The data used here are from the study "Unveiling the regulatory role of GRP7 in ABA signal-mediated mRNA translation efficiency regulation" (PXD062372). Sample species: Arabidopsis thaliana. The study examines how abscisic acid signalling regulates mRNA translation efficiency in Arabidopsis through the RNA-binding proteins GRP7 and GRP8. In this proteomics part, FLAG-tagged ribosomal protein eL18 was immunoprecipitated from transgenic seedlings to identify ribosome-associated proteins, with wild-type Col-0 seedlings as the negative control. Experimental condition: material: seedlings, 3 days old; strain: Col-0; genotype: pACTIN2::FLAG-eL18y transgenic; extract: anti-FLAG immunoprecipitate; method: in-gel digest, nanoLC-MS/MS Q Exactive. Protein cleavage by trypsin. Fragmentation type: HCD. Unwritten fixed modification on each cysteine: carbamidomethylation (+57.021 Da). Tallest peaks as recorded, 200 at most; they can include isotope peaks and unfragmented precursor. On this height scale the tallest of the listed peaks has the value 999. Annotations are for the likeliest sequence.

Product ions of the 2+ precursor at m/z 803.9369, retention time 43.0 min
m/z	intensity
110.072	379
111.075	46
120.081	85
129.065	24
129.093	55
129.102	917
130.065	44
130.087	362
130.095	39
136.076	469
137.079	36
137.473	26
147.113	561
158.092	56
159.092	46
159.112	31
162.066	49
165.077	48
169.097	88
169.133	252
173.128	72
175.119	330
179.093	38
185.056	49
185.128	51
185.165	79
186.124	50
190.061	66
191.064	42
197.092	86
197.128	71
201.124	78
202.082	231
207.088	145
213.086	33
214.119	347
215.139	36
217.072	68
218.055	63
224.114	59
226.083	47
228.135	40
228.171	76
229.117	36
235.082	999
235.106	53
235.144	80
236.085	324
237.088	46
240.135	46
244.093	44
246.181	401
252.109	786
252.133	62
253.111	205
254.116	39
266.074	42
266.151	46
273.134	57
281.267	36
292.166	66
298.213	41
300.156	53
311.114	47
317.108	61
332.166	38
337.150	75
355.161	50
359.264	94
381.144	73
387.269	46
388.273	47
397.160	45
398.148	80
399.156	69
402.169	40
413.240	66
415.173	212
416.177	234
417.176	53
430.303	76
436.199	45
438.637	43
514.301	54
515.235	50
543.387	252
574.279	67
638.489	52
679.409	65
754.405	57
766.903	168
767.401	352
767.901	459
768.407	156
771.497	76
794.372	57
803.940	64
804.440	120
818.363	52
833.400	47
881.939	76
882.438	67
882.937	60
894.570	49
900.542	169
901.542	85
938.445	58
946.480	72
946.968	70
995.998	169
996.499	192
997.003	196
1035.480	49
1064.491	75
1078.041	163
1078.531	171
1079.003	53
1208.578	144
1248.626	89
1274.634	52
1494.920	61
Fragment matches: y1 at 147.113, y2 at 246.181, y3 at 359.264, y4 at 430.303, y5 at 543.387, y7 at 771.497, y8 at 900.542, y13(2+) at 754.405, b2 at 214.119, b4 at 416.177, b9 at 1064.491, y1-H2O at 129.102, y1-NH3 at 130.087, y2-H2O at 228.171, b2-NH3 at 197.092, b7-H2O at 818.363, a2 at 186.124, parent(2+) at 803.940, int. IAI at 298.213, int. DIA at 300.156, int. NSD at 317.108, int. LDIA at 413.240, imm(Y) at 136.076, imm(Y) iso1 at 137.079, b4 iso1 at 417.176, parent(2+) iso1 at 804.440, y8 iso1 at 901.542
Rank 1: VNSDYKELDIAIVK (0.99)
Formula: C72H119N17O24
Matched intensity: 33%
Bonds covered: 10 of 13
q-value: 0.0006
Order taken from the database: S3-D4, Y5-K6, L8-D9